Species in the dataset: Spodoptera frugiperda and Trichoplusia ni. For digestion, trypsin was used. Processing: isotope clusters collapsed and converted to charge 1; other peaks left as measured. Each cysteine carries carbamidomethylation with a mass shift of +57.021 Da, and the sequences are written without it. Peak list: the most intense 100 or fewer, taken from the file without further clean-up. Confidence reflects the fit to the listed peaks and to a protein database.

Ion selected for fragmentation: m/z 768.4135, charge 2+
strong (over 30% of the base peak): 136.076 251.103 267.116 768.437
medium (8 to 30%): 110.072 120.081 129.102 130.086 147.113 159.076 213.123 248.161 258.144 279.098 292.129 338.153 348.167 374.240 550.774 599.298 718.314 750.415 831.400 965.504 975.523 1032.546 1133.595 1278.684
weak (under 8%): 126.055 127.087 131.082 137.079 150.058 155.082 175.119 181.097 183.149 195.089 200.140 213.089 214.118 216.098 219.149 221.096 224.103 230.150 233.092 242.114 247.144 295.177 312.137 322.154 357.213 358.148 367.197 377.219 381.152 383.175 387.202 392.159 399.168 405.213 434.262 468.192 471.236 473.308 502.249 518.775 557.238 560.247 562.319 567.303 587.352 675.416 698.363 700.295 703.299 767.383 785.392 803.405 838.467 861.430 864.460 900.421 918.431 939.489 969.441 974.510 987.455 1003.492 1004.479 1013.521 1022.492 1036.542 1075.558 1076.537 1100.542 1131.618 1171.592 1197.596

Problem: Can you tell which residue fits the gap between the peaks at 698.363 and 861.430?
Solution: Delta = 163.067; match: tyrosine (Y) (residue mass 163.063).

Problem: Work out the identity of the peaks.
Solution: 147.11 = y1 | 248.16 = y2 | 434.26 = y4 | 562.32 = y5 | 838.47 = y7 | 975.52 = y8 | 1032.55 = y9 | 1131.62 = y10 | 1278.68 = y11 | 159.08 = b2 | 258.14 = b3 | 405.21 = b4 | 698.36 = b7 | 861.43 = b8 | 974.51 = b9 | 129.10 = y1-H2O | 130.09 = y1-NH3 | 387.20 = b4-H2O | 1171.59 = b11-H2O | 131.08 = a2 | 230.15 = a3 | 377.22 = a4 | 471.24 = GHYL internal | 110.07 = imm. H | 120.08 = imm. F | 136.08 = imm. Y | 137.08 = imm. Y isotope

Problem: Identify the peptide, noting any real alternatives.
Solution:
1. SAVFVGHYLQSVTK | 0.99

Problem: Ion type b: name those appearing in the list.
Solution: b2, b3, b4, b7, b8 and b9.

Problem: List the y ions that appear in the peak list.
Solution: y1, y2, y4, y5, y7, y8, y9, y10 and y11.

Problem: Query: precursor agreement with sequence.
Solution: Theoretical m/z 768.4145; mass error -1.3 ppm.

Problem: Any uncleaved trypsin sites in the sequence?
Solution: It has none.